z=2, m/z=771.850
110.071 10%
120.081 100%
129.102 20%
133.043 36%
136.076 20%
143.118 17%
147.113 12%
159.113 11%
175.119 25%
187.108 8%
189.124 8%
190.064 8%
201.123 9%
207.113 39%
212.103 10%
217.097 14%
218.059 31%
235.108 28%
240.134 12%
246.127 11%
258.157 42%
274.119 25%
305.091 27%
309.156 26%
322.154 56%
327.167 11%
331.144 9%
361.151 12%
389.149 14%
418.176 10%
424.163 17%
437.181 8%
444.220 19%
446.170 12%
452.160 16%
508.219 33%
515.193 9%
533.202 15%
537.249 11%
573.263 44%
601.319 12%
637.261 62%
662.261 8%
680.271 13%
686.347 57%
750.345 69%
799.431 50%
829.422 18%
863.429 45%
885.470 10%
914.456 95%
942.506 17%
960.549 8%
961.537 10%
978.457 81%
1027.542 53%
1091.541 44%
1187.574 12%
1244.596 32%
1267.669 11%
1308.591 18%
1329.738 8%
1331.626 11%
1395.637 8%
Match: FSGC[+57.0215]LDLLEADM[+15.9949]R, very high, 99%
Calculated mass: 1541.6854 Da | Backbone bonds with an ion: 10 of 12 | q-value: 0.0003 | Taxon: Bos taurus | Measured neutral mass: 1541.685 Da | Peptide ends: one end was not made by the enzyme | Order not shown by the fragments: F1-S2, G3-C4
Matched peaks: y1 175.119, y2 322.154, y3 437.181, y4 508.219, y5 637.261, y6 750.345, y7 863.429, y8 978.457, y9 1091.541, y11 1308.591, b2 235.108, b4 452.160, b6 680.271, y2-CH4SO 258.157, y4-CH4SO 444.220, y5-CH4SO 573.263, y6-CH4SO 686.347, y7-CH4SO 799.431, y8-CH4SO 914.456, y9-CH4SO 1027.542, y10-CH4SO 1187.574, y11-CH4SO 1244.596, y12-CH4SO 1331.626, b2-H2O 217.097, b3-H2O 274.119, b6-H2O 662.261, a2 207.113, a4 424.163, internal GC[+57.0215]-CO 190.064, internal GC[+57.0215] 218.059, internal SGC[+57.0215] 305.091, internal GC[+57.0215]L 331.144, internal C[+57.0215]LD 389.149, internal SGC[+57.0215]L 418.176, internal GC[+57.0215]LD 446.170, Imm-F 120.081, Imm-C(cam) 133.043

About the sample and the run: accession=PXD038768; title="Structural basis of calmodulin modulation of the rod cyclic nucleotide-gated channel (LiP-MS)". The origin of the sample is Bos taurus. Conditions of this sample: material: rod outer segment membranes. enzyme=trypsin. Which instrument and fragmentation? Orbitrap Exploris 480 and HCD.